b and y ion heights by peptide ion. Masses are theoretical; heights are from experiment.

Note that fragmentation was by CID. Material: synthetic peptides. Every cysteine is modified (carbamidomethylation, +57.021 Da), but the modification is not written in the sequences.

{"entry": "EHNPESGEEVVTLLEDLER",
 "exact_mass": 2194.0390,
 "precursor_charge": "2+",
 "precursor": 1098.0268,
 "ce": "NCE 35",
 "MZ": [381.152,417.246,478.204,505.197,532.273,544.303,554.731,604.265,607.247,654.789,658.359,661.315,694.279,722.880,751.301,767.873,774.399,794.907,832.394,859.428,880.343,887.483,889.908,907.955,946.450,964.976,988.531,1009.386,1010.971,1033.505,1087.599,1108.454,1186.668,1207.523,1308.570,1315.710,1421.654,1444.753,1501.774,1534.738,1588.807,1663.781,1717.849,1778.808,1814.902,1891.892,1928.945],
 "int": [8,10,1,2,11,2,4,4,3,3,26,19,2,5,4,47,38,2,5,5,100,21,6,12,6,22,77,11,8,42,31,4,21,22,10,20,13,6,25,15,22,3,2,7,66,2,15],
 "ann": ["b3","y3","b4","b9++","y4","y9++","b10++","b11++","b5","b12++","y11++","y5","b6","y12++","b7","b14++","y6","y14++","b15++","y15++","b8","y7","b16++","y16++","b17++","y17++","y8","b9","b18++","y18++","y9","b10","y10","b11","b12","y11","b13","y12","y13","b14","y14","b15","y15","b16","y16","b17","y17"]}

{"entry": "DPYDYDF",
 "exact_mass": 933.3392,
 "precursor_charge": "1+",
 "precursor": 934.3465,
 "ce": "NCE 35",
 "MZ": [376.150,444.177,491.177,654.241,722.267,769.268,819.320],
 "int": [17,2,43,93,6,100,5],
 "ann": ["b3","y3","b4","b5","y5","b6","y6"]}

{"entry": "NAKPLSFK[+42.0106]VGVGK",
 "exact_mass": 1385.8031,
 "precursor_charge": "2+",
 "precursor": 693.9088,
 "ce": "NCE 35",
 "MZ": [314.182,360.224,432.253,459.293,464.766,524.319,537.321,592.345,601.369,611.351,629.398,636.887,758.420,776.466,863.499,928.525,976.583,1027.594,1073.635,1084.615,1183.683,1201.730,1240.705],
 "int": [3,4,2,3,1,2,3,2,25,1,3,3,1,2,6,3,2,4,100,2,5,2,3],
 "ann": ["b3","y4","y8++","y5","b8++","b5","y10++","b11++","y11++","b6","y6","y12++","b7","y7","y8","b8","y9","b9","y10","b10","b11","y11","b12"]}

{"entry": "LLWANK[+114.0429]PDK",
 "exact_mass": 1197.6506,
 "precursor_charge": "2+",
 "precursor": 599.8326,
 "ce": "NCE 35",
 "MZ": [227.175,262.140,358.190,359.193,413.255,420.740,469.266,484.292,486.749,526.780,543.291,715.373,786.410,840.473,937.525,972.490,1052.552,1085.574],
 "int": [11,3,3,21,10,1,4,9,100,2,17,28,33,19,1,49,3,1],
 "ann": ["b2","y2","y5++","y3","b3","b6++","b7++","b4","y7++","b8++","y8++","y5","y6","b6","b7","y7","b8","y8"]}

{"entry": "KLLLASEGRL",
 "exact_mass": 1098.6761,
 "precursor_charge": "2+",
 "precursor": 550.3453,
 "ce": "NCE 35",
 "MZ": [242.186,288.203,316.672,345.224,355.270,406.747,429.756,468.354,474.267,484.798,486.298,539.392,561.299,626.424,632.336,745.420,755.466,858.504,971.588],
 "int": [9,2,1,33,20,1,2,39,12,28,6,31,53,6,100,75,14,100,56],
 "ann": ["b2","y2","y6++","y3","b3","b8++","y8++","b4","y4","b9++","y9++","b5","y5","b6","y6","y7","b7","y8","y9"]}

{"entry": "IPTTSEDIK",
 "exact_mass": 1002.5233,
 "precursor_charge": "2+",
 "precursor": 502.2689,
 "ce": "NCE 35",
 "MZ": [147.113,211.144,260.197,312.192,375.224,397.201,413.239,445.727,591.298,629.314,692.346,744.341,793.394,857.425,890.447],
 "int": [1,6,37,2,1,2,1,100,5,3,6,49,20,2,13],
 "ann": ["y1","b2","y2","b3","y3","y7++","b4","y8++","y5","b6","y6","b7","y7","b8","y8"]}

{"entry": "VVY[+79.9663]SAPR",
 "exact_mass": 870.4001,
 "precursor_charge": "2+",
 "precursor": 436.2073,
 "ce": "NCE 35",
 "MZ": [175.119,199.144,272.172,343.209,386.673,430.241,442.174,529.206,600.243,673.271,772.339],
 "int": [1,20,8,6,25,14,3,3,2,100,5],
 "ann": ["y1","b2","y2","y3","y6++","y4","b3","b4","b5","y5","y6"]}

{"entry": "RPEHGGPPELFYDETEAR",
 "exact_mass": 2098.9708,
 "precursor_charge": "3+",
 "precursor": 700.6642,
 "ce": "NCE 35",
 "MZ": [246.156,254.161,260.635,289.146,317.656,366.183,375.199,383.204,414.709,442.193,476.246,479.230,515.727,520.263,535.773,572.269,577.284,605.289,609.307,634.306,636.791,685.317,690.838,720.316,731.358,733.844,748.352,762.354,790.865,812.873,828.411,859.394,863.397,883.379,923.916,927.918,957.454,963.437,972.442,1030.448,1070.538,1143.532,1217.606,1272.574,1369.627],
 "int": [9,7,2,1,4,11,5,4,4,3,11,59,3,15,100,4,7,23,100,27,6,5,53,52,2,25,24,2,2,11,2,7,6,73,3,17,9,6,2,47,9,11,4,2,4],
 "ann": ["y2","b2","b4++","b5++","b6++","b7++","y3","b3","b8++","y7++","y4","b9++","y8++","b4","b10++","y9++","b5","y5","b11++","b6","y10++","y11++","b12++","y6","b7","y12++","b13++","y13++","y14++","b14++","b8","y15++","b15++","y7","y16++","b16++","b9","b17++","y17++","y8","b10","y9","b11","y10","y11"]}

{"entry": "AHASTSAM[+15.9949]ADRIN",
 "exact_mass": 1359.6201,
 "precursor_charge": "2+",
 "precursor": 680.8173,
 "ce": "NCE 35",
 "MZ": [209.103,246.145,280.140,367.172,368.176,402.246,403.695,468.220,517.273,555.252,558.249,576.769,588.310,614.791,626.289,645.299,735.345,773.325,806.383,844.362,893.415,959.389,994.462,1081.494,1115.490,1152.531],
 "int": [26,1,26,6,1,14,1,7,8,7,43,1,12,100,9,24,12,8,17,7,28,15,19,44,5,78],
 "ann": ["b2","y2","b3","b4","y6++","y3","y7++","b5","y4","b6","b11++","y11++","y5","b12++","b7","y12++","y6","b8","y7","b9","y8","b10","y9","y10","b11","y11"]}

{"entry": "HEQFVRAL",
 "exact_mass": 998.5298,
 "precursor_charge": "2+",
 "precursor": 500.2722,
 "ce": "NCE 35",
 "MZ": [203.139,267.109,359.240,367.221,395.167,399.206,431.743,434.725,458.309,542.236,605.377,641.304,733.436,797.405,862.478],
 "int": [88,25,16,9,19,44,47,16,12,3,25,25,78,100,41],
 "ann": ["y2","b2","y3","y6++","b3","b6++","y7++","b7++","y4","b4","y5","b5","y6","b6","y7"]}